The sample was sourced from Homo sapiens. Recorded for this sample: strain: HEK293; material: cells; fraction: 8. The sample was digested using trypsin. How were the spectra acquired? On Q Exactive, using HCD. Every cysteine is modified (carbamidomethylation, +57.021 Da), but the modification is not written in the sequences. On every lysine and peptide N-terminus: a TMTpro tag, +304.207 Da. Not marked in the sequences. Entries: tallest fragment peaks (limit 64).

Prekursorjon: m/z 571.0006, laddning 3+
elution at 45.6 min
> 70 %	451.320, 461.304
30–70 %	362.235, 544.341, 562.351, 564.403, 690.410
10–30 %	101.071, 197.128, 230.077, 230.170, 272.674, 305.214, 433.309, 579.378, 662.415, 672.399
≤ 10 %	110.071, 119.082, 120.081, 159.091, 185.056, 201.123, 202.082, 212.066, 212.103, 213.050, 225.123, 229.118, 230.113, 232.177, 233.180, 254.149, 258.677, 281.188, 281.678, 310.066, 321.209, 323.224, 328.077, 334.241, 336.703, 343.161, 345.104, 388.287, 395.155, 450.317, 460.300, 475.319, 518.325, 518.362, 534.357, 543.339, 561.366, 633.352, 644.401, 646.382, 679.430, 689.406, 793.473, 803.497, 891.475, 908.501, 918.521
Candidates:
1. GVTQIDNDLK [confident, 99%]
Monoisotopic mass: 1709.9809 Da
Error: -0.5 ppm
Cleavages seen: 9 of 9
Protein match: V-type proton ATPase subunit C 1 (ATP6V1C1, P21283)
Organism: Homo sapiens
Residues whose order the peaks leave open: none
Explained peaks: 451.320 y(1)+, 564.403 y(2)+, 679.430 y(3)+, 793.473 y(4)+, 908.501 y(5)+, 362.235 b(1)+, 461.304 b(2)+, 562.351 b(3)+, 690.410 b(4)+, 803.497 b(5)+, 918.521 b(6)+, 891.475 y(5)-NH3+, 544.341 b(3)-H2O+, 672.399 b(4)-H2O+, 334.241 a(1)+, 433.309 a(2)+, 534.357 a(3)+, 662.415 a(4)+, 201.123 VT internal, 202.082 DN-CO internal, 212.103 TQ-H2O internal, 229.118 ID internal, 230.077 DN internal, 230.113 TQ internal, 343.161 IDN internal, 345.104 DND internal, 101.071 immonium Q, 305.214 tag ion